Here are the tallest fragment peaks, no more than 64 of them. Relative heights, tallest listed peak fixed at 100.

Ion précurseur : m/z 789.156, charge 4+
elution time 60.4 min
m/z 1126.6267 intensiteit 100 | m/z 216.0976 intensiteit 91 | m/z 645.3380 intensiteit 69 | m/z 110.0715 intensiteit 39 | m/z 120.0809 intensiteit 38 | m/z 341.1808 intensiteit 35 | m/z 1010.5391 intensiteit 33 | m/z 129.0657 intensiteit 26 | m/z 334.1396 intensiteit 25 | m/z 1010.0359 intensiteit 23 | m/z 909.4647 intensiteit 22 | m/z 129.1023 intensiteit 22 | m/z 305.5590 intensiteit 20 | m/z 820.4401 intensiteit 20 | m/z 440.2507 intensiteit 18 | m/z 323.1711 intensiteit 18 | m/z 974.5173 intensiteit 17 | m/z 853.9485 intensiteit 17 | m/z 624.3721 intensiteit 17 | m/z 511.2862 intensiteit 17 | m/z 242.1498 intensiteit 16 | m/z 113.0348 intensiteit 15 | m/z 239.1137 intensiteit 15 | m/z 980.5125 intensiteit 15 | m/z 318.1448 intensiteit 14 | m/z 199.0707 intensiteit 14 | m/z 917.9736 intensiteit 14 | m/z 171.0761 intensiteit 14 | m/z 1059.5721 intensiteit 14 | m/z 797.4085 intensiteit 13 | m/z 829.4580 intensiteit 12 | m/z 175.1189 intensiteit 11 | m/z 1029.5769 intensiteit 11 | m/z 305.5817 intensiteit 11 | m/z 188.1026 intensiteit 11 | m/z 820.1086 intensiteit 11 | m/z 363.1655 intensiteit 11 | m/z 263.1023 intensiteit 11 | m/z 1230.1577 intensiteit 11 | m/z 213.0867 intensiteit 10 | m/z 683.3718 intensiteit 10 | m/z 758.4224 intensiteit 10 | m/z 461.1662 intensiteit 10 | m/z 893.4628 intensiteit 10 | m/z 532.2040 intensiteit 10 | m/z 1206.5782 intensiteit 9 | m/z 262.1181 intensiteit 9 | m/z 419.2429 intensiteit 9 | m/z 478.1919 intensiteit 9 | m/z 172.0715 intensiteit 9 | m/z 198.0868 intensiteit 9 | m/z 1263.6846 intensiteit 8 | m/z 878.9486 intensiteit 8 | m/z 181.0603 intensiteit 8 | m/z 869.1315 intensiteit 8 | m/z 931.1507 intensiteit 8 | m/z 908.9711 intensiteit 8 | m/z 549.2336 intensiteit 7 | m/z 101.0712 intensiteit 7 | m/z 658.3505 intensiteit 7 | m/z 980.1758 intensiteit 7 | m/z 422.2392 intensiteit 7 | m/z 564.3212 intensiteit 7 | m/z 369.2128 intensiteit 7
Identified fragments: 101.0712 (Q immonium), 110.0715 (H immonium), 120.0809 (F immonium), 175.1189 (y1+), 188.1026 (a2+), 198.0868 (b2-H2O+), 199.0707 (b2-NH3+), 213.0867 (int PD), 216.0976 (b2+), 239.1137 (int TH), 242.1498 (int IQ), 262.1181 (int NF), 263.1023 (int FD), 323.1711 (y5++), 334.1396 (int FDA), 341.1808 (int PDK), 363.1655 (b3+), 369.2128 (int PSLA), 419.2429 (y3+), 440.2507 (int PDKV), 461.1662 (b4-NH3+), 478.1919 (b4+), 511.2862 (int PDKVA), 532.2040 (b5-NH3+), 549.2336 (b5+), 624.3721 (int PDKVAI), 645.3380 (y5+), 758.4224 (y6+), 797.4085 (y14++), 820.1086 (y22+++), 820.4401 (y22+++ isotope), 829.4580 (y7+), 853.9485 (y15++), 869.1315 (y23+++), 908.9711 (y16-H2O++), 909.4647 (y16-NH3++), 917.9736 (y16++), 931.1507 (y25+++), 974.5173 (y17++), 980.1758 (y26+++), 980.5125 (y26+++ isotope), 1010.0359 (y18++), 1010.5391 (y18++ isotope), 1029.5769 (y9+), 1059.5721 (y19++), 1126.6267 (y10+), 1206.5782 (b11+), 1263.6846 (y11+)
Putative peptide: TNFDAFPDKVAIQLNDTHPSLAIPELMR
Chance of being right: 99%
Modified residues: none | Molecular formula: C141H221N37O43S | Monoisotopic mass: 3152.5965 Da | Explained intensity: 82% | Cleavages seen: 19 of 27 | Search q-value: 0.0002 | Residues whose order the peaks leave open: T1-N2, P7-K9, N15-T17, S20-L21, P24-E25, L26-M27

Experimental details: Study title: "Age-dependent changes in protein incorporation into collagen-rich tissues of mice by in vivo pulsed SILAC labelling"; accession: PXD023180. Biological source: Mus musculus. Sample details: treatment: pulsed SILAC heavy lysine diet. Digestion enzyme: trypsin. The fragmentation method was HCD.